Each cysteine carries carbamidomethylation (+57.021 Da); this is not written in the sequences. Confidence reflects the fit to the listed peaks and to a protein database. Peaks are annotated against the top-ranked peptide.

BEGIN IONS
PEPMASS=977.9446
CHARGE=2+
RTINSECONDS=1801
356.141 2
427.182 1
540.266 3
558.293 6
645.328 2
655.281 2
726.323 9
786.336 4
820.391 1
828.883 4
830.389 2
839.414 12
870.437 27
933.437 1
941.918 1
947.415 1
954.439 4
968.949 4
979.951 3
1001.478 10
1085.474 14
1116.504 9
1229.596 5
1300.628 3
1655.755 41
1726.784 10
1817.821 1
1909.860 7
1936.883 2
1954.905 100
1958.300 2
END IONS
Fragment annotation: precursor = 1954.905, y15 = 1655.755, y8 = 870.437, b10 = 1085.474, b8 = 839.414, y16 = 1726.784, y9 = 1001.478, y10 = 1116.504, b7 = 726.323, y5 = 558.293, y11 = 1229.596, precursor-H2O²⁺ = 968.949, b9 = 954.439, internal PEEAI = 540.266, y12 = 1300.628, b6 = 655.281, y6 = 645.328, internal PEE = 356.141, internal APEE = 427.182
Putative IDs: {"DLAPEEAIDMPQSPAQSR": "secure, 99%"}
PTMs: none
Formula: C81H131N23O31S
Mass error: -18.2 ppm
Share of listed intensity explained: 90%
Cleavages seen: 9 of 17
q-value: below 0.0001
Source protein: Kinesin motor domain-containing protein (PDIGIT_LOCUS701, A0A9W4XDF8)
Residues: 801-818
Residues whose order the peaks leave open: D1-L2, P4-E6, P11-Q12, P14-R18

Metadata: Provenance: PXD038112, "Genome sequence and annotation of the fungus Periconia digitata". The sample comes from Periconia digitata. Experimental condition: strain: Y3 (CNCM I-4278); material: mycelium. Proteolysis was carried out with trypsin. Run on timsTOF Pro.